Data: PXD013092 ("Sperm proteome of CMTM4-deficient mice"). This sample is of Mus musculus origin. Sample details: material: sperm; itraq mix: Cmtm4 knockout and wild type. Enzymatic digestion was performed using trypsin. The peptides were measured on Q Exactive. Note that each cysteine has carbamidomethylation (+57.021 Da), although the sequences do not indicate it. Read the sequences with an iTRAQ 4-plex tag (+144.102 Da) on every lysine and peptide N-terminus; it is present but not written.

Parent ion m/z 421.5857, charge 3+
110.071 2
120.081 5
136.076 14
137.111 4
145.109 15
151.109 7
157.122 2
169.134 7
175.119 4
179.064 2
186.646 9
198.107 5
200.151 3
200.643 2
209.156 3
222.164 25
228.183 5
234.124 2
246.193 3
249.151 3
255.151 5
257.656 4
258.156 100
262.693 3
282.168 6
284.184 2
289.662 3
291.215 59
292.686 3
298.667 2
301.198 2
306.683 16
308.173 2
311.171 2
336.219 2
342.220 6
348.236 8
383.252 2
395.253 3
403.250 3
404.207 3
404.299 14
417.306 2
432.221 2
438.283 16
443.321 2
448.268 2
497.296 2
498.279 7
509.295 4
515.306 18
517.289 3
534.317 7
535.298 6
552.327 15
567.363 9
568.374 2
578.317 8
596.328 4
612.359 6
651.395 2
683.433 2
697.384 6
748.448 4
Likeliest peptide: RVDPVNFK (confidence 99%)
PTMs: only the fixed ones | Molecular formula: C52[13C]6H95N15[15N]2O14 | Precursor error: -2.7 ppm | Explained intensity: 59% | Cleavages seen: 7 of 7 | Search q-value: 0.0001 | Termini: one end was not made by the enzyme | Order taken from the database: none
Peaks accounted for:
- imm F, 120.081
- intact tag, 145.109
- b1^2+, 151.109
- b2^2+, 200.643
- b3-H2O^2+, 249.151
- b3^2+, 258.156
- y1, 291.215
- b4^2+, 306.683
- int. PVN, 311.171
- b2-NH3, 383.252
- y2, 438.283
- b3-H2O, 497.296
- b3-NH3, 498.279
- b3, 515.306
- y3-H2O, 534.317
- y3-NH3, 535.298
- y3, 552.327
- b4, 612.359
- y4, 651.395
- y5, 748.448